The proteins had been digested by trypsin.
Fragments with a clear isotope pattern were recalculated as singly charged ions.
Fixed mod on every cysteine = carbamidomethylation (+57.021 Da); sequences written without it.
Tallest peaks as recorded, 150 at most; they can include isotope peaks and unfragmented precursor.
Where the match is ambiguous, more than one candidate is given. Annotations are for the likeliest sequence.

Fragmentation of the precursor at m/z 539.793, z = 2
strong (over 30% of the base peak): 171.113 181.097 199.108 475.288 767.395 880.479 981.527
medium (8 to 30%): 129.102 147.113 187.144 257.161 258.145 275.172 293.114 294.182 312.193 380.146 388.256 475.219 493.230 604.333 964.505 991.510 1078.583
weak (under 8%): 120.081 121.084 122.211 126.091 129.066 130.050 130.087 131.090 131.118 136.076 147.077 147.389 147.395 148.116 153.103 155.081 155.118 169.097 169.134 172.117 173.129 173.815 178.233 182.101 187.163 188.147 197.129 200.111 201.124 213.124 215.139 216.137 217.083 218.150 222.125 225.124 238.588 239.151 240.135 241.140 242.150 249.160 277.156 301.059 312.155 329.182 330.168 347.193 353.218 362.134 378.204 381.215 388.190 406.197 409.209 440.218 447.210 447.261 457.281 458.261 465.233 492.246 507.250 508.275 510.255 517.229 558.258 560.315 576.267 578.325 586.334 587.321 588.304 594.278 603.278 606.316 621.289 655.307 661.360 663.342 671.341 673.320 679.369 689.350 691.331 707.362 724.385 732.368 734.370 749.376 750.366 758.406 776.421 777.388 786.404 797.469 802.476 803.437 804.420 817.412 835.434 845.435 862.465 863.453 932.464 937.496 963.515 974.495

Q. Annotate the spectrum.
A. 129.102 y1-H2O, 130.087 y1-NH3, 131.090 y1-NH3 13C, 136.076 immonium Y, 147.113 y1, 148.116 y1 13C, 171.113 a2, 172.117 a2 13C, 173.129 internal SL-CO, 181.097 b2-H2O, 182.101 b2-H2O 13C, 187.144 internal TI-CO, 188.147 internal TI-CO 13C, 197.129 internal TI-H2O, 199.108 b2, 200.111 b2 13C, 201.124 internal SL, 215.139 internal TI, 217.083 internal ES, 242.150 internal LQ, 249.160 internal IY-CO, 257.161 y2-H2O, 258.145 y2-NH3, 275.172 y2, 277.156 internal IY, 293.114 internal YE, 294.182 b3-H2O, 312.155 internal ESL-H2O, 312.193 b3, 329.182 internal SLQ, 330.168 internal ESL, 362.134 internal YES-H2O, 378.204 internal TIY, 380.146 internal YES, 388.190 internal IYE-H2O, 388.256 y3, 406.197 internal IYE, 457.281 y4-H2O, 458.261 y4-NH3, 475.288 y4, 493.230 internal IYES, 604.333 y5, 673.320 b6-H2O, 691.331 b6, 750.366 y6-NH3, 767.395 y6, 776.421 a7, 786.404 b7-H2O, 804.420 b7, 862.465 y7-H2O, 863.453 y7-NH3, 880.479 y7, 963.515 y8-H2O, 964.505 y8-NH3, 981.527 y8, 1078.583 parent

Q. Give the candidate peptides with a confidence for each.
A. PTIYESLQK, 0.99